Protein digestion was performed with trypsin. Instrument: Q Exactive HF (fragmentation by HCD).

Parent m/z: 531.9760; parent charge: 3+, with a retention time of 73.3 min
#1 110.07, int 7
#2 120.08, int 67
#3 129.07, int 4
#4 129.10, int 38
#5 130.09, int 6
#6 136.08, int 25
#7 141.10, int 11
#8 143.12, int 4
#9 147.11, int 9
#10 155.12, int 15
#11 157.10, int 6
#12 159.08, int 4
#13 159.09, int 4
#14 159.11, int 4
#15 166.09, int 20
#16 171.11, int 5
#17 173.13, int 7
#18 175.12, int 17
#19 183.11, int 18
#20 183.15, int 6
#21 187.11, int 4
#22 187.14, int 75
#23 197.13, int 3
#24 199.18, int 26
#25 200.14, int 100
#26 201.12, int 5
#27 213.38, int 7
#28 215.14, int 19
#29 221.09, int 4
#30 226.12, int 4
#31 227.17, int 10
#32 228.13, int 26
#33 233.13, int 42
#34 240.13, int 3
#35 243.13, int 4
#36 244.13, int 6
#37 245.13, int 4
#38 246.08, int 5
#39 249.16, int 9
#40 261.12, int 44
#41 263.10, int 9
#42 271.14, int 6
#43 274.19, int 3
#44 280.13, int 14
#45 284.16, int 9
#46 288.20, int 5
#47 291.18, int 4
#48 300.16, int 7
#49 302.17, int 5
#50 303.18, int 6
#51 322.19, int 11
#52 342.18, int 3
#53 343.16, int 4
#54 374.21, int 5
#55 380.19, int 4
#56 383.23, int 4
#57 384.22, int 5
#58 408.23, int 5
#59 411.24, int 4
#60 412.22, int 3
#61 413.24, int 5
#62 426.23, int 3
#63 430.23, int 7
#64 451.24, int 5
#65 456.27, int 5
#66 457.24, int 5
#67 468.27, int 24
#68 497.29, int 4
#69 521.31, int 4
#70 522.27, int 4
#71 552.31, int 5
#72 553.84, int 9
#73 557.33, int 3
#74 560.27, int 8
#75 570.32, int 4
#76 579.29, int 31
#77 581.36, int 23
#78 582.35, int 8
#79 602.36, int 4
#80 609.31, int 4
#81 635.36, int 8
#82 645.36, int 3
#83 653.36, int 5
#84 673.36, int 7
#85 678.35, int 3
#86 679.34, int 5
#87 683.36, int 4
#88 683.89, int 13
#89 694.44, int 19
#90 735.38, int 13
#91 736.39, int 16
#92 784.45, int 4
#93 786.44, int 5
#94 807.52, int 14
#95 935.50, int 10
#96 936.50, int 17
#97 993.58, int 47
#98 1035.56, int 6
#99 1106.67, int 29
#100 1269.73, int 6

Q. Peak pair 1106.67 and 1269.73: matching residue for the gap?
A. The step is 163.06; tyrosine (Y) has residue mass 163.06 and matches it.

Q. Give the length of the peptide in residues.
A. Residue count: 14.

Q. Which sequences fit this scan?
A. NIPYIGELLLGHVR
Match probability: 0.99

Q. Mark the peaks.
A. 200.14: a2; 993.58: y9; 1106.67: y10; 228.13: b2; 136.08: imm(Y); 468.27: y4; 581.36: y5; 694.44: y6; 175.12: y1; 807.52: y7; 683.89: y12 2+; 553.84: y10 2+; 560.27: int PYIGE; 635.36: y11 2+; 673.36: int PYIGEL; 110.07: imm(H); 300.16: int IGE; 1269.73: y11; 374.21: int IPY; 413.24: int IGEL; 451.24: y4-NH3; 456.27: y12 3+; 411.24: y3; 291.18: y5 2+; 497.29: y9 2+; 274.19: y2